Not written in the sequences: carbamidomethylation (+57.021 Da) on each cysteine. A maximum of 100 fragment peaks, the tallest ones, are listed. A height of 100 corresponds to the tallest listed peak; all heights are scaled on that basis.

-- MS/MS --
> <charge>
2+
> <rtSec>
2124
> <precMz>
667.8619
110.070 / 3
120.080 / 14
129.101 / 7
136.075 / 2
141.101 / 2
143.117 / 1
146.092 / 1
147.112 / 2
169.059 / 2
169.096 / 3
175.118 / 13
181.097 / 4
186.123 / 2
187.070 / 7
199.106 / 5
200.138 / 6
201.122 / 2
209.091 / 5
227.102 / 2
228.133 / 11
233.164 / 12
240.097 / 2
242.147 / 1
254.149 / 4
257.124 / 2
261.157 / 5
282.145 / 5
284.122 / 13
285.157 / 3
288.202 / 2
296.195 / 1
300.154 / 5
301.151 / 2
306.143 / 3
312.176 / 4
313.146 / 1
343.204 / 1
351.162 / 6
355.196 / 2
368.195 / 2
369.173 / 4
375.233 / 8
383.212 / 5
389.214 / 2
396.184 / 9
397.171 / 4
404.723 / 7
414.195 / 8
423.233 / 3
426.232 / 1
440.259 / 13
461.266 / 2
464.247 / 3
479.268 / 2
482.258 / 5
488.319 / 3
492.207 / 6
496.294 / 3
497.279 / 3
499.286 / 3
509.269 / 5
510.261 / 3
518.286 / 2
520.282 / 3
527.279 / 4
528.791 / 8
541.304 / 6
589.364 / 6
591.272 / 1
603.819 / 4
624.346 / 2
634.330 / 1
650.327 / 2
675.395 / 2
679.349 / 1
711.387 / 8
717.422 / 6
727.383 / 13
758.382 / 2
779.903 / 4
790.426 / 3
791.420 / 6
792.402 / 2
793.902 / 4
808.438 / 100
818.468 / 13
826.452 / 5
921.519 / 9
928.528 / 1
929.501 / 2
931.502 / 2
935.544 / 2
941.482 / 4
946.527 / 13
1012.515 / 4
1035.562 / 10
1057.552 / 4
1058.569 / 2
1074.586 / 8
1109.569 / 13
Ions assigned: {"175.12": "y1", "312.18": "y2", "383.21": "y3", "496.29": "y4", "624.35": "y5", "711.39": "y6", "808.44": "y7", "404.72": "y7^2+", "921.52": "y8", "461.27": "y8^2+", "1035.56": "y9", "518.29": "y9^2+", "187.07": "b2", "300.15": "b3", "414.20": "b4", "527.28": "b5", "479.27": "y4-NH3", "790.43": "y7-H2O", "791.42": "y7-NH3", "169.06": "b2-H2O", "282.15": "b3-H2O", "396.18": "b4-H2O", "397.17": "b4-NH3", "509.27": "b5-H2O", "499.29": "a5", "200.14": "int. LN-CO", "228.13": "int. LN", "242.15": "int. QL", "313.15": "int. PSQ", "426.23": "int. LPSQ", "634.33": "int. PSQLAH", "110.07": "Imm-H"}
Sequence: EGLNLPSQLAHR
Confidence: 90%
Runners-up: nothing close
Modified residues: none; Precursor mass error: -0.7 ppm; Matched intensity: 45%; Cleavages seen: 10 of 11; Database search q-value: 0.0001; Source protein: Replication factor C subunit 3 (RFC3, P40938); Order not fixed by the main ion series: E1-G2
Another precursor seems to contribute: EPPADVWTPPAR (2+), giving b2 227.10, y3 343.20, y4 440.26, y5 541.30, y6 727.38, y7 826.45, y8 941.48, y9 1012.52, y10 1109.57

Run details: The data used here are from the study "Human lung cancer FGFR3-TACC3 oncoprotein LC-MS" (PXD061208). Species of origin: Homo sapiens. Sample details: strain: A549; material: cell lysate immunoprecipitate; extract: anti-FLAG immunoprecipitation. Digestion was done with trypsin. Instrument used: Orbitrap Exploris 480. Fragmentation used: HCD.